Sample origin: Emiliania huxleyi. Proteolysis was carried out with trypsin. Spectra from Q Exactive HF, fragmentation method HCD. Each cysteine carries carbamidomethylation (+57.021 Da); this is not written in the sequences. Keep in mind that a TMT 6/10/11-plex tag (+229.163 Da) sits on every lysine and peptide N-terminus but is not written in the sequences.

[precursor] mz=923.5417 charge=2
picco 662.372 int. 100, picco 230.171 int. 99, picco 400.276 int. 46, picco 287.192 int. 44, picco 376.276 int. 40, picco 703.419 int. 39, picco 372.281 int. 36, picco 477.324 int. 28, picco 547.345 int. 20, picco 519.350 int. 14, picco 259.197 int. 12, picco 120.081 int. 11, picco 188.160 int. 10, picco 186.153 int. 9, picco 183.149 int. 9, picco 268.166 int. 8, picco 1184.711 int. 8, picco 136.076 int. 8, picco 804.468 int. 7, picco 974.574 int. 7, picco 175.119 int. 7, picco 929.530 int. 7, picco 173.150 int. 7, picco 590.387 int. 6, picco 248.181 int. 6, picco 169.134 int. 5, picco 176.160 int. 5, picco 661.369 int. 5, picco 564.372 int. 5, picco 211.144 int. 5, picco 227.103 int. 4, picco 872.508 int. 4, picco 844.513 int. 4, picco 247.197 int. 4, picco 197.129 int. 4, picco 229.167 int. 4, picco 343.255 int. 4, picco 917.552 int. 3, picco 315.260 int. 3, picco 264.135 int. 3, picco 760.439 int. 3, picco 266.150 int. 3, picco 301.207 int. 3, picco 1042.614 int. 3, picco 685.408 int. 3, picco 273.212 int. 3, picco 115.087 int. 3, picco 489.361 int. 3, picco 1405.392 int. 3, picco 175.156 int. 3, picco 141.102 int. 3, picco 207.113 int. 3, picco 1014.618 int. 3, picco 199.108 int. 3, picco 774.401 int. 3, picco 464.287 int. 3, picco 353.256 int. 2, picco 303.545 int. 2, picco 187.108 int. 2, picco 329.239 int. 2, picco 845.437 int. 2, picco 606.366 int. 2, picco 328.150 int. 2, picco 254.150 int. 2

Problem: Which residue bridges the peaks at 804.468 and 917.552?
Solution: The separation is 113.084, consistent with leucine or isoleucine (L/I) at residue mass 113.084.

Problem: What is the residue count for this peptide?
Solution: It contains 13 residues.

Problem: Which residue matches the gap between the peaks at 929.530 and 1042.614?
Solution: The observed gap, 113.084, agrees with the residue mass of leucine or isoleucine (L/I), 113.084.

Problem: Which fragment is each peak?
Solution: {"y1 +K": 376.276, "y2 +T": 477.324, "y3 +E": 606.366, "y4 +P": 703.419, "y5 +T": 804.468, "y6 +L": 917.552, "y7 +G": 974.574, "y9 +PL": 1184.711, "b1 +G": 287.192, "b2 +L": 400.276, "b3 +F": 547.345, "b4 +D": 662.372, "b6 +PL": 872.508, "b7 +G": 929.530, "b8 +L": 1042.614, "y4-H2O": 685.408, "a1": 259.197, "a2": 372.281, "a3": 519.350, "a6": 844.513, "a8": 1014.618, "internal PL-CO": 183.149, "internal TP": 199.108, "internal PL": 211.144, "internal PE": 227.103, "internal PLG": 268.166, "internal TPE": 328.150, "immonium F": 120.081, "cleaved tag": 230.171}

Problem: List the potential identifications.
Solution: GLFDPLGLTPETK
Reliability: 99%

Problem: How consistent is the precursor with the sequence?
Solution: With a calculated m/z of 923.5399, the error comes to +1.9 ppm.

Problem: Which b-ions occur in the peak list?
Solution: b1, b2, b3, b4, b6, b7 and b8.

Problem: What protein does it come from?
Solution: Light harvesting protein (Lhcf37, R1BGZ8), residues 35 to 47 (other genes whose proteins hold it: 1).

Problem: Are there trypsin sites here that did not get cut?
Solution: No missed sites.